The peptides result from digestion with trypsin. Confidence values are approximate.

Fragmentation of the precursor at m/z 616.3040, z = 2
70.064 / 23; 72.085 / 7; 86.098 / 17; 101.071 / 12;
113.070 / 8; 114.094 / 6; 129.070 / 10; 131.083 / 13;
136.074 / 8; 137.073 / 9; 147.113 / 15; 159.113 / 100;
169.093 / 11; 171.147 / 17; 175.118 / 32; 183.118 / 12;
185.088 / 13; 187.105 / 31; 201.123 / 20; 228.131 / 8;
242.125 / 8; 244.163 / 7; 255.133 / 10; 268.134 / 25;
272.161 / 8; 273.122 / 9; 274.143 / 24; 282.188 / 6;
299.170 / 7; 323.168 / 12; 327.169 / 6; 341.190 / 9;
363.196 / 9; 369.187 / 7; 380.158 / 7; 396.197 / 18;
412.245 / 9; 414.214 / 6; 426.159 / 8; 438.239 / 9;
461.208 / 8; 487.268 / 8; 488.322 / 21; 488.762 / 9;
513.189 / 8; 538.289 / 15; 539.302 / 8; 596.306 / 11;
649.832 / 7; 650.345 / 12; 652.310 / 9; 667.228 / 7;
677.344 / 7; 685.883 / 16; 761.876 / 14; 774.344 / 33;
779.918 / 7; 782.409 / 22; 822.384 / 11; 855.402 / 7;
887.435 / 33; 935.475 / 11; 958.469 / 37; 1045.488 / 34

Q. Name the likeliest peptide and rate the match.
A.
#1 SVSALSSFYDR, probability 0.99

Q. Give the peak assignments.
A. 175.118 y1 +R, 774.344 y6, 887.435 y7 +L, 958.469 y8 +A, 1045.488 y9 +S, 187.105 b2 +SV, 274.143 b3 +S, 273.122 y2-NH3, 169.093 b2-H2O, 327.169 b4-H2O, 159.113 a2, 201.123 int LS, 272.161 int SAL, 86.098 immonium L/I, 136.074 immonium Y

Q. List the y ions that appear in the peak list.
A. y1, y6, y7, y8 and y9.

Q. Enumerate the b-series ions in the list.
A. b2 and b3.